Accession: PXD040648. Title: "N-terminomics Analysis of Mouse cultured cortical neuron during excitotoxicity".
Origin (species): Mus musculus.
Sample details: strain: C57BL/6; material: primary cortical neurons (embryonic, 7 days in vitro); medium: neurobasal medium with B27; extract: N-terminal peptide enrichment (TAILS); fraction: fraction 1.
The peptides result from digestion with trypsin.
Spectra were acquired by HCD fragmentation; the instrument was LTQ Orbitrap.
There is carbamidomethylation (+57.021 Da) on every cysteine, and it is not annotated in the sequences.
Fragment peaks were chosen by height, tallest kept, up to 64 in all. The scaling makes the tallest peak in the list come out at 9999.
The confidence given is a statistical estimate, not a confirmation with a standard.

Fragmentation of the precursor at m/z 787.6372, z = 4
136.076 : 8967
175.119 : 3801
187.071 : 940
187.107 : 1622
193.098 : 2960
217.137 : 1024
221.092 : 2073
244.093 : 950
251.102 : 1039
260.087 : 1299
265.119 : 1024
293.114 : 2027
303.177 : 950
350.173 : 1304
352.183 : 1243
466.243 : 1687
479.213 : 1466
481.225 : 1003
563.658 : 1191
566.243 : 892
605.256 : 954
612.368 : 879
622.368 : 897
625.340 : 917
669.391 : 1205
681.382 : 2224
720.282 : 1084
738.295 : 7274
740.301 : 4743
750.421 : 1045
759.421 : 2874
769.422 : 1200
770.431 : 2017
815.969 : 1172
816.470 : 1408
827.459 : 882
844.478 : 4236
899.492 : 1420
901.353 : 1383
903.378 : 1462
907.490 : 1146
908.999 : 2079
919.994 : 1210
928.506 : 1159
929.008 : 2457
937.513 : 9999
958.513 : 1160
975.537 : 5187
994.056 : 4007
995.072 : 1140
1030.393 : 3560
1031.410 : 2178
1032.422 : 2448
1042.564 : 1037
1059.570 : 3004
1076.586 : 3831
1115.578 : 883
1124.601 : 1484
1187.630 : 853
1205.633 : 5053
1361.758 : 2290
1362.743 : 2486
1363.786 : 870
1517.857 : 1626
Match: (me2)-TGYESGDYEMLGEGLGVK(me2)ETPQQK(me2)YQR
Confidence in the match: 90%
PTMs: dimethylation on the N-terminus, dimethylation on K18 and dimethylation on K24 | Source protein: Dynactin subunit 2 (Dctn2, Q99KJ8) | Residues: 79-105 | Species: Mus musculus | Observed mass: 3146.520 Da
Ion assignments:
136.076,imm Y
175.119,y1
187.071,internal-GE
187.107,b2
193.098,internal-GY-28
221.092,internal-GY
244.093,internal-GEG
260.087,internal-SGD
265.119,internal-YE-28
293.114,internal-YE
303.177,y2
350.173,b3
466.243,y3
479.213,b4
566.243,b5
605.256,b6-18
622.368,y4
625.340,y16^3
681.382,y10^2
720.282,b7-18
738.295,b7
750.421,y5
759.421,y12^2
815.969,y13^2
816.470,y13^2+i
844.478,y14^2
901.353,b8
908.999,y15^2
928.506,y16-18^2
929.008,y16-17^2
937.513,y16^2
958.513,y7-17
975.537,y7
994.056,y17^2
1030.393,b9
1059.570,y18^2
1076.586,y8
1115.578,y19-17^2
1187.630,y9-18
1205.633,y9
1361.758,y10
1517.857,y12